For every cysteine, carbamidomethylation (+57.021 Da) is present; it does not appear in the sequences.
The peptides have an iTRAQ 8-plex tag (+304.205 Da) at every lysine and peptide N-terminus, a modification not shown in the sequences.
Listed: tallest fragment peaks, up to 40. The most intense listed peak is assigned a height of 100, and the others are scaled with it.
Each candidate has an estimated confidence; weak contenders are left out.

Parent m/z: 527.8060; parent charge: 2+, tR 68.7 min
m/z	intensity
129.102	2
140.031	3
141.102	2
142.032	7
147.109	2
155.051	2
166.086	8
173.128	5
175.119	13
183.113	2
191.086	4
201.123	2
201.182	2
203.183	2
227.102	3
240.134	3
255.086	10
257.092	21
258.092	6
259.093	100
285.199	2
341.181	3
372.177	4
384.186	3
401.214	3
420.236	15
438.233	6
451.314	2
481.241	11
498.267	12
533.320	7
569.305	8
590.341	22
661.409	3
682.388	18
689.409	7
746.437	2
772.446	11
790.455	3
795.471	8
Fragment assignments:
- 166.086: y1
- 420.236: b1
- 533.320: b2
- 590.341: b3
- 689.409: b4
- 772.446: b5-H2O
- 790.455: b5
Proposed peptides: {"DLGVTVF": "99%"}
Calculated mass: 1053.6013 Da; Explained intensity: 21%; Bonds covered: 6 of 6; Source protein: von Willebrand factor A domain-containing protein 1 (VWA1, Q6PCB0); Position in protein: 160-166; Protein's organism: Homo sapiens; Precursor neutral mass: 1053.597 Da; Cleavage: one end was not made by the enzyme

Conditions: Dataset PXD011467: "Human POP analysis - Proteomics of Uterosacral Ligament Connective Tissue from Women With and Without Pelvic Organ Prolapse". Material from Homo sapiens was analysed. Protein digestion was performed with trypsin. The instrument was Q Exactive.